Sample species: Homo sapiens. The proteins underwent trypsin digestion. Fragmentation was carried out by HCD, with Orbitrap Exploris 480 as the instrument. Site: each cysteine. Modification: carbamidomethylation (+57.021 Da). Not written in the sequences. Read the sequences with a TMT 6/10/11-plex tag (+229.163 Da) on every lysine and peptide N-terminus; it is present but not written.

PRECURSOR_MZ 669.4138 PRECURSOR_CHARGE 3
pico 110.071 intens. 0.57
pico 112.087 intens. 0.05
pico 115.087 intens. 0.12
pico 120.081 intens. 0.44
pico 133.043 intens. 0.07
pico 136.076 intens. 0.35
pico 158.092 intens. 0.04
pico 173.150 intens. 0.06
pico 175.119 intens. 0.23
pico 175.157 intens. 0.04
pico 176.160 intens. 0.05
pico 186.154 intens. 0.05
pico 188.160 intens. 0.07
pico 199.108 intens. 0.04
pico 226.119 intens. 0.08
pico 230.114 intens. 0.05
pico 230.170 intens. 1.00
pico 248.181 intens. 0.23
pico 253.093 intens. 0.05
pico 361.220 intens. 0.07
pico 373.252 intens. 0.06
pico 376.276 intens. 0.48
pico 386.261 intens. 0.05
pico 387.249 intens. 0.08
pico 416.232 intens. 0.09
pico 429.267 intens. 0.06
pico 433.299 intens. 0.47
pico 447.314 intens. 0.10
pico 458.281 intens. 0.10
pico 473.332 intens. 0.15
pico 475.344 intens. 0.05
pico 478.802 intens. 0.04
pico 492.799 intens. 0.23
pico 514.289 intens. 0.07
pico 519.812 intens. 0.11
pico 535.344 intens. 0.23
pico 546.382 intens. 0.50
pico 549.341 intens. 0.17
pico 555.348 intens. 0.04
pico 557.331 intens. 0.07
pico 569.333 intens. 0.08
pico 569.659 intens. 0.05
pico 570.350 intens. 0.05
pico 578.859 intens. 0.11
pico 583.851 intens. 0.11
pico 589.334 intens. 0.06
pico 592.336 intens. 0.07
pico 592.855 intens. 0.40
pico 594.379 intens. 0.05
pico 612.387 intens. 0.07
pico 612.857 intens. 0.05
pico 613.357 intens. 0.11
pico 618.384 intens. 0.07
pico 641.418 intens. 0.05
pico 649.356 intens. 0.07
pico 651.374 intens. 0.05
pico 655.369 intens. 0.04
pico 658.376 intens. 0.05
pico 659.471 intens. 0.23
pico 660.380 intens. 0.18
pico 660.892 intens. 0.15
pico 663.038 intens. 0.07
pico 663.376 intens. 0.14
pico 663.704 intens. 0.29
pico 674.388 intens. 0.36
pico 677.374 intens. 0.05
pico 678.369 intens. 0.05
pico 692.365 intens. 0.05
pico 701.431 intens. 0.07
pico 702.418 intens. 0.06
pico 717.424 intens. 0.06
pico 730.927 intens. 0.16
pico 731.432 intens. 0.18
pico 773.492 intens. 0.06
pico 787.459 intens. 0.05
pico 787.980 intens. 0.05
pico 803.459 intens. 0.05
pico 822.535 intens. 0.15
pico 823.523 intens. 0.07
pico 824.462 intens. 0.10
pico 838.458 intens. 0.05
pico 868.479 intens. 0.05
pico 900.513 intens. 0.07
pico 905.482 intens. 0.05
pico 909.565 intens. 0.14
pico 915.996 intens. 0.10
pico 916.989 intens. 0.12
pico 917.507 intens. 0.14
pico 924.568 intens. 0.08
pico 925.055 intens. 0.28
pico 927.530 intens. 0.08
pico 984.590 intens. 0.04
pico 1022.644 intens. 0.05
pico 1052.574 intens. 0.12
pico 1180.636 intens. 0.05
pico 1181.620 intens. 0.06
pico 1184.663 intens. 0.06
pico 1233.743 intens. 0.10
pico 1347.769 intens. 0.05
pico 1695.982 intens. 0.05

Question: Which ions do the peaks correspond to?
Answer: {"Y immonium": 136.076, "whole tag": 230.170, "y1": 376.276, "b3(2+)": 387.249, "b2": 416.232, "y2": 433.299, "b5(2+)": 492.799, "y3": 546.382, "b6(2+)": 549.341, "b7-H2O(2+)": 583.851, "b7(2+)": 592.855, "y4": 659.471, "b8(2+)": 674.388, "b9(2+)": 730.927, "b9(2+) isotope": 731.432, "b3": 773.492, "y5": 822.535, "y6": 909.565, "b5": 984.590, "y7": 1022.644, "y9": 1233.743, "b8": 1347.769}

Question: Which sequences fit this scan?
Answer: GEKPNLSYIIGK
How sure: 99%

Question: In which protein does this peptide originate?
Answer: Complement C3 (C3, P01024), residues 1613 to 1624.